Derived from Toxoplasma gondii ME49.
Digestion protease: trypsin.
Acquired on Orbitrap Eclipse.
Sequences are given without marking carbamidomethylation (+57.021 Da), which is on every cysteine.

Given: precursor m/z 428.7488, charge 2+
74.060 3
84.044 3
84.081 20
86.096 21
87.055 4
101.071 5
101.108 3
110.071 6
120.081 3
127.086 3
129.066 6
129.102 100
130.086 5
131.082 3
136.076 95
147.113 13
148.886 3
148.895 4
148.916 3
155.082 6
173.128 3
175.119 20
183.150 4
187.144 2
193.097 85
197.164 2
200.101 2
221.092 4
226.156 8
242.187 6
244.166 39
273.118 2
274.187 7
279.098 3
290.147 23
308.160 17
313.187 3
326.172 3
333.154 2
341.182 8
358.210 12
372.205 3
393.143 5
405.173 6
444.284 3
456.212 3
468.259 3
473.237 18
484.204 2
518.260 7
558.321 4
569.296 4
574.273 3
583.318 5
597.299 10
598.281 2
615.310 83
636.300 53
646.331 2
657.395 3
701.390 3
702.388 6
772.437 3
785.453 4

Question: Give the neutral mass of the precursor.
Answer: That works out to 855.483 Da: (m/z − 1.00728) × 2.

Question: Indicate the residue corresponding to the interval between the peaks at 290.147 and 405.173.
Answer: The observed gap, 115.026, agrees with the residue mass of aspartate (D), 115.027.

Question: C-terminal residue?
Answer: Arginine [R].

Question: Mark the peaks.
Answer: y(1) +R at 175.119; y(2) +D at 290.147; y(3) +D at 405.173; y(4) +I at 518.260; y(5) +P at 615.310; y(5)++ at 308.160; y(6)++ +K at 372.205; b(2) +LK at 242.187; y(2)-NH3 at 273.118; y(5)-H2O at 597.299; y(5)-NH3 at 598.281; internal PID at 326.172; imm. K-NH3 at 84.081; imm. L/I at 86.096; imm. K at 101.108

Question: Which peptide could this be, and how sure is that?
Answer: LKPIDDR
Confidence: 99%